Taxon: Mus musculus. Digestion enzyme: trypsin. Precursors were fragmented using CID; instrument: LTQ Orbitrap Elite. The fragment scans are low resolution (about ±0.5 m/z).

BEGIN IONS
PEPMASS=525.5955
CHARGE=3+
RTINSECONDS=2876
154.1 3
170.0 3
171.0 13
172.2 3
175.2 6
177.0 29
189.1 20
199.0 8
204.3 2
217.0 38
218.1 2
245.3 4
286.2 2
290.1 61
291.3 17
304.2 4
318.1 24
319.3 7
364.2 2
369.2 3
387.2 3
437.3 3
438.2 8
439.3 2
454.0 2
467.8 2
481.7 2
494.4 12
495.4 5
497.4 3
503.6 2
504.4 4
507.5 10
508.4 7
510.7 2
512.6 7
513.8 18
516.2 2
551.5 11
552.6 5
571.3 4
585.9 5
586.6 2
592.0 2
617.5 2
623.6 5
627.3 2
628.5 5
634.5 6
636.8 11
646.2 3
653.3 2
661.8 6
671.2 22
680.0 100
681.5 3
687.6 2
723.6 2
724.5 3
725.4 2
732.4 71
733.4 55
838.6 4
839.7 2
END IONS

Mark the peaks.
ion	m/z
y11 2+	680.0
b2	217.0
y11-H2O 2+ or y11-NH3 2+	671.2
a2	189.1
y4	494.4
y10 2+	636.8
y4 isotope	495.4
y9 2+	585.9
b3	304.2
y6	724.5
b6 2+	369.2
b4-H2O	387.2
y6 isotope	725.4

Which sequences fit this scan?
#1 SESTFK(cam)NTEISFK, probability 90%

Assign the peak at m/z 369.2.
Ion b6 2+ is the peak at m/z 369.2: the first 6 residues (SESTFK), charge 2+.

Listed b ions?
b2, b3 and b6.